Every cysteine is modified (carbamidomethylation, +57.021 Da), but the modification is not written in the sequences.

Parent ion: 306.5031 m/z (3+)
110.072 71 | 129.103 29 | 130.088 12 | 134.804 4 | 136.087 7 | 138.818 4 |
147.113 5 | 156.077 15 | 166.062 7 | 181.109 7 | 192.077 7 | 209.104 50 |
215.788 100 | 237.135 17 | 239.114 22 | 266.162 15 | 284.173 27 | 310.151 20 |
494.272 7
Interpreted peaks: [(147.113, "y1 +K"), (284.173, "y2 +H"), (209.104, "b2 +AH"), (310.151, "b3 +T"), (129.103, "y1-H2O"), (130.088, "y1-NH3"), (266.162, "y2-H2O"), (494.272, "y4-NH3"), (181.109, "a2"), (237.135, "int VH"), (239.114, "int HT"), (110.072, "immonium H")]
Rank 1: AHTPQVHK (confidence 0.95)
Modifications: none | Theoretical neutral mass: 916.4879 Da | Precursor mass error: -0.5 ppm | Share of listed intensity explained: 66% | Bonds covered: 4 of 7 | Protein match: Large ribosomal subunit protein uL30m (MRPL30, Q8TCC3) | Position in protein: 94-101 | Species: Homo sapiens | Neutral mass: 916.487 Da

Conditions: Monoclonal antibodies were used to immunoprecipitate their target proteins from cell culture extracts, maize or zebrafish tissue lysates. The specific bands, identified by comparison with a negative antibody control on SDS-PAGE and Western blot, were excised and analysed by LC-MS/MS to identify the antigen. Conditions of this sample: material: SDS-PAGE gel band of immunoprecipitate; treatment: immunoprecipitation with monoclonal antibody; extract: antibody pull-down, in-gel digest. The proteins had been digested by trypsin. MS2 fragmentation method: HCD.